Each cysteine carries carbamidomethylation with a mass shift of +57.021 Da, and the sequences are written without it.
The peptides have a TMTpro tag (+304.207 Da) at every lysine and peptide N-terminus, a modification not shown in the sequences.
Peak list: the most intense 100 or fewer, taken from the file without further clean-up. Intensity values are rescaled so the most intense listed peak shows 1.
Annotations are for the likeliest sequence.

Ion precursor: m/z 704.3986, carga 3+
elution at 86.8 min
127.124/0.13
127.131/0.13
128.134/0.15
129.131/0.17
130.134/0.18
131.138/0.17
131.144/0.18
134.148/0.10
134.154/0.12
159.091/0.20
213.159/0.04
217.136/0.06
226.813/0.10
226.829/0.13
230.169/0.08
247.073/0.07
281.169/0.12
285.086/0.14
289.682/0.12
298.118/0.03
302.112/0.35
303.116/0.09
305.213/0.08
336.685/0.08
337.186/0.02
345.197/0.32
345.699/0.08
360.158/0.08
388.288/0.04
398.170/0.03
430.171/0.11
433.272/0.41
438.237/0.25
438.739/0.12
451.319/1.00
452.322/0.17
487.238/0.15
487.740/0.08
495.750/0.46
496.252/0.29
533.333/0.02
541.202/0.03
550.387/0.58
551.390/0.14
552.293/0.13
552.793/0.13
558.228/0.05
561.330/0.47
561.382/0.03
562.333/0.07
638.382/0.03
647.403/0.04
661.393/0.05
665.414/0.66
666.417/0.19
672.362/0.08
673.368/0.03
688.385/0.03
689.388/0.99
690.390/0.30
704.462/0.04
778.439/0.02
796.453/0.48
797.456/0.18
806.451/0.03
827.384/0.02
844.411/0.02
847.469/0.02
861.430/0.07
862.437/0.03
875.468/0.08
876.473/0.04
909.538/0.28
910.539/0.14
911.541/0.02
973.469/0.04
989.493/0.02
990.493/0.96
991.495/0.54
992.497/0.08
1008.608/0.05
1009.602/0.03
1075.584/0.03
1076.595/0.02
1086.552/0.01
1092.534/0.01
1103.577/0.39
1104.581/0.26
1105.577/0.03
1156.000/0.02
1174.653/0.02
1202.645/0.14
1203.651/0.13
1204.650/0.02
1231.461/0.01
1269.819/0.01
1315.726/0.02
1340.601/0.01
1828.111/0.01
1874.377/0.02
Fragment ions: y1 +K at 451.319, y2 +V at 550.387, y3 +D at 665.414, y4 +M at 796.453, y5 +L at 909.538, y6 +V at 1008.608, b1 +Q at 433.272, b2 +Q at 561.330, b3 +Q at 689.388, b4 +W at 875.468, b5 +D at 990.493, b6 +L at 1103.577, b7 +V at 1202.645, b8 +L at 1315.726, y3-H2O at 647.403, y4-H2O at 778.439, b3-NH3 at 672.362, b5-NH3 at 973.469, b6-NH3 at 1086.552, a2 at 533.333, a3 at 661.393, a4 at 847.469, a6 at 1075.584, a7 at 1174.653, int. LV at 213.159, int. MD at 247.073, int. WD at 302.112, int. LMD at 360.158, int. QWD at 430.171, int. QQWD at 558.228, immonium W at 159.091, tag ion at 305.213, tag reporter at 127.124, tag reporter at 127.131, tag reporter at 128.134, tag reporter at 129.131, tag reporter at 130.134, tag reporter at 131.138, tag reporter at 131.144, tag reporter at 134.148, tag reporter at 134.154, int. WD isotope at 303.116, y1 isotope at 452.322, y2 isotope at 551.390, b2 isotope at 562.333, y3 isotope at 666.417, b3-NH3 isotope at 673.368, b3 isotope at 690.390, y4 isotope at 797.456, b4 isotope at 876.473, y5 isotope at 910.539, y5 2nd isotope at 911.541, b5 isotope at 991.495, b5 2nd isotope at 992.497, a6 isotope at 1076.595, b6 isotope at 1104.581, b6 2nd isotope at 1105.577, b7 isotope at 1203.651, b7 2nd isotope at 1204.650
Sequence: QQQWDLVLMDVK - 0.99
Formula: C83[13C]14H157N19[15N]4O26S; Precursor mass error: -0.1 ppm; Matched intensity: 77%; Bonds covered: 11 of 11; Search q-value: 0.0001; Organism: Bdellovibrio bacteriovorus; Order not shown by the fragments: none

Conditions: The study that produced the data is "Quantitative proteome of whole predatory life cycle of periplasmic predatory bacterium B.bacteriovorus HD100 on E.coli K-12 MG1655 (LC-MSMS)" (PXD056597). Origin (species): Bdellovibrio bacteriovorus HD100. Recorded for this sample: strain: HD100 and K-12 MG1655; material: cell pellet; genotype: wild type; medium: Ca/HEPES buffer. Enzyme: trypsin. Mass spectrometer: Orbitrap Fusion Lumos.